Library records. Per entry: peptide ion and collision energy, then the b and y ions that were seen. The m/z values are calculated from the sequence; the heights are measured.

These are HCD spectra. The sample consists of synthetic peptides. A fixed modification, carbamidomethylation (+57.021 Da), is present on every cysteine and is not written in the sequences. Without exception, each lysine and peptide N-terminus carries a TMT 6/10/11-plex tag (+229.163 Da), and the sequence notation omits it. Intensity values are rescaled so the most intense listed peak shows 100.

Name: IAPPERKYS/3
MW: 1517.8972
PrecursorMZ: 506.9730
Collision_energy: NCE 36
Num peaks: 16
106.050 2 y1
269.113 7 y2
343.254 31 b1
391.740 29 y4 2+
414.291 100 b2
447.274 11 b6 2+
456.261 1 y5 2+
504.787 2 y6 2+
511.344 6 b3
553.314 25 y7 2+
588.832 30 y8 2+
626.371 14 y3
737.440 7 b5
893.541 1 b6
1008.568 1 y6
1176.657 1 y8

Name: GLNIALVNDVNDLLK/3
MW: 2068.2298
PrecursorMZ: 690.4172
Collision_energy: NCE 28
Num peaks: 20
376.276 81 y1
400.276 1 b2
489.360 85 y2
514.319 11 b3
602.444 31 y3
627.403 26 b4
698.440 77 b5
717.471 30 y4
811.524 100 b6
831.514 72 y5
910.592 50 b7
930.582 11 y6
1024.635 10 b8
1045.609 11 y7
1139.662 22 b9
1159.652 20 y8
1238.731 8 b10
1258.720 4 y9
1371.804 1 y10
1467.800 4 b12

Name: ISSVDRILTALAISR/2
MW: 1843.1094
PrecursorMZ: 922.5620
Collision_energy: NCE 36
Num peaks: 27
175.119 76 y1
262.151 16 y2
343.254 57 b1
375.235 5 y3
430.286 19 b2
446.272 8 y4
517.318 11 b3
557.359 100 y10 2+
559.356 5 y5
607.869 8 b9 2+
616.387 41 b4
630.393 8 y6
643.388 14 b10 2+
699.930 41 b11 2+
707.922 8 y13 2+
731.414 84 b5
735.448 76 b12 2+
751.438 11 y14 2+
791.990 46 b13 2+
835.506 35 b14 2+
844.525 57 y8
887.515 16 b6
957.609 35 y9
1113.710 49 y10
1228.737 5 y11
1469.889 11 b12
1670.005 22 b14

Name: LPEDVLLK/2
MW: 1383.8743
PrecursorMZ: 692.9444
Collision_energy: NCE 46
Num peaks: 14
343.254 100 b1
376.276 85 y1
440.307 3 b2
489.360 59 y2
569.350 8 b3
602.444 39 y3
684.377 78 b4
701.512 23 y4
783.445 20 b5
816.539 10 y5
896.529 10 b6
945.582 6 y6
1009.613 2 b7
1042.635 21 y7

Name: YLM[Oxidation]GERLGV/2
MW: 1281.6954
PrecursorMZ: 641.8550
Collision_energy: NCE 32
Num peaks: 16
118.086 8 y1
175.108 37 y2
288.192 20 y3
393.234 100 b1
444.293 49 y4
498.263 62 b6 2+
506.318 60 b2
554.805 14 b7 2+
583.315 20 b8 2+
630.357 43 y6
653.353 37 b3
710.374 12 b4
777.392 16 y7
839.417 21 b5
890.476 27 y8
1108.602 4 b7

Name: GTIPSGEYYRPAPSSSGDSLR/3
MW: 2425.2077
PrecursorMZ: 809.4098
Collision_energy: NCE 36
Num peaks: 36
175.119 66 y1
287.192 12 b1
288.203 5 y2
375.235 100 y3
388.239 42 b2
453.220 10 y9 2+
501.323 71 b3
537.265 3 y11 2+
547.283 3 y5
615.315 3 y12 2+
634.315 6 y6
677.354 43 b10 2+
685.408 9 b5
696.847 3 y13 2+
721.348 6 y7
742.430 12 b6
761.399 13 b12 2+
778.379 32 y14 2+
808.380 9 y8
809.925 29 b13 2+
871.472 48 b7
896.957 8 b15 2+
905.432 37 y9
914.927 4 y17 2+
940.473 5 b16 2+
963.453 58 y18 2+
968.984 4 b17 2+
976.469 10 y10
1019.995 13 y19 2+
1026.497 98 b18 2+
1034.536 22 b8
1070.013 20 b19 2+
1070.519 31 y20 2+
1073.522 97 y11
1126.555 26 b20 2+
1197.599 8 b9